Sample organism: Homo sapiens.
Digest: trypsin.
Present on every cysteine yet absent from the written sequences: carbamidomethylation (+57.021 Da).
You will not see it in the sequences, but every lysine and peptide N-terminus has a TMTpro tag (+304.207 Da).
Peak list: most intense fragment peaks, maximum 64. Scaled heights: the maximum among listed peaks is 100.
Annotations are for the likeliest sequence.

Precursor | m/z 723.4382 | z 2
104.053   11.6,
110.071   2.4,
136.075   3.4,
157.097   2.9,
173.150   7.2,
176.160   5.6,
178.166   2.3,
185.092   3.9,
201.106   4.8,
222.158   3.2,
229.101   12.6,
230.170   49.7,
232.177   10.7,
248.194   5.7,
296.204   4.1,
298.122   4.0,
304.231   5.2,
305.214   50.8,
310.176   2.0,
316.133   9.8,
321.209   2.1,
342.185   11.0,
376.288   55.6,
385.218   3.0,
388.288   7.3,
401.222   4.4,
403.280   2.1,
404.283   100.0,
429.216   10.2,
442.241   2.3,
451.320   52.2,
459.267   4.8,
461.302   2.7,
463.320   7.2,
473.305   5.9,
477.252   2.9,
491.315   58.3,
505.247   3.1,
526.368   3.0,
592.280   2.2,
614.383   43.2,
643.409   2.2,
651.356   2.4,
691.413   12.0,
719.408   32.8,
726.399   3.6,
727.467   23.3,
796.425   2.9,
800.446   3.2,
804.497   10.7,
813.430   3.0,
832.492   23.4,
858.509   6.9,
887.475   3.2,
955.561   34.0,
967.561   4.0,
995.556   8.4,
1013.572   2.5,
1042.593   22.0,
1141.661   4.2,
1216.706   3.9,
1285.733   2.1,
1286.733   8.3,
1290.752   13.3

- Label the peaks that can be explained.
  - b1, 404.28
- b2, 491.32
- a1, 376.29
- y1, 451.32
- intact tag, 305.21
- y2, 614.38
- y5, 955.56
- b4, 719.41
- b5, 832.49
- y3, 727.47
- y6, 1042.59
- internal PM, 229.10
- a4, 691.41
- Imm-M, 104.05
- internal PML, 342.19
- a5, 804.50
- internal SPML, 429.22
- internal SPM, 316.13
- b6, 995.56
- a2, 463.32
- y4, 858.51
- b2-H2O, 473.31
- internal PM-CO, 201.11
- internal SPM-H2O, 298.12
- a6, 967.56
- internal SP, 185.09
- Imm-Y, 136.08
- internal PMLY, 505.25
- internal SP-CO, 157.10

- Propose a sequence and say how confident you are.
  VSPMLYK, almost certain, 99%

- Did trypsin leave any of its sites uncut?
  None were missed.

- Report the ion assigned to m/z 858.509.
  m/z: 858.509 | Ion: y4 | Description: the last 4 residues (MLYK), charge 1+

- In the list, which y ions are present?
  y1, y2, y3, y4, y5 and y6.

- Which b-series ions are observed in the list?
  b1, b2, b4, b5 and b6.